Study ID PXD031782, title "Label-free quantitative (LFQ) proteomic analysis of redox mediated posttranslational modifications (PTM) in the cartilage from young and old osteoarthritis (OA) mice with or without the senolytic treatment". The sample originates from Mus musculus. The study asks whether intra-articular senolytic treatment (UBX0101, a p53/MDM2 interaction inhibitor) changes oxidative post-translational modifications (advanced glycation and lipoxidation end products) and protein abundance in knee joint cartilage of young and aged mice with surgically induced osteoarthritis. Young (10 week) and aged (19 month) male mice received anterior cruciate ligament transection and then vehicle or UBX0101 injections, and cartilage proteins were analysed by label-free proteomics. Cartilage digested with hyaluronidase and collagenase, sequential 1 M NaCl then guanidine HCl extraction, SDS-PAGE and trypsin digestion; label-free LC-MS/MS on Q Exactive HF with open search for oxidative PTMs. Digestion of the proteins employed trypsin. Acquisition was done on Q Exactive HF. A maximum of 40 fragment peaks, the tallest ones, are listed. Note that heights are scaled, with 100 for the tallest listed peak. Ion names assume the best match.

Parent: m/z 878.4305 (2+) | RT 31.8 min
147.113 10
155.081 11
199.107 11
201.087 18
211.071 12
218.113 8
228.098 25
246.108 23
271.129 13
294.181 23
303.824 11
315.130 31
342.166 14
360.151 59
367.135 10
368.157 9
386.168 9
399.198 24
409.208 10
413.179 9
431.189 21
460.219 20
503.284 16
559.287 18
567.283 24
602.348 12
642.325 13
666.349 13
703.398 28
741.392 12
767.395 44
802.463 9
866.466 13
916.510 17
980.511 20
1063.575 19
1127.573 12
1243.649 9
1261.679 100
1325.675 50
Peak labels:
147.113 y1
199.107 int PT
218.113 a2
228.098 b2-H2O
246.108 b2
360.151 b4
413.179 b5-H2O
431.189 b5
460.219 int PTFN
503.284 y5-CH4SO
559.287 int PTFNV
567.283 y5
602.348 y6-CH4SO
666.349 y6
703.398 y7-CH4SO
767.395 y7
802.463 y8-CH4SO
866.466 y8
916.510 y9-CH4SO
980.511 y9
1063.575 y10-CH4SO
1127.573 y10
1261.679 y12-CH4SO
1325.675 y12
Candidate peptides:
#1 [Carbamidomethyl]-STGGAPTFNVTVTM[Oxidation]TAK [moderate]
Neutral mass: 1754.846 Da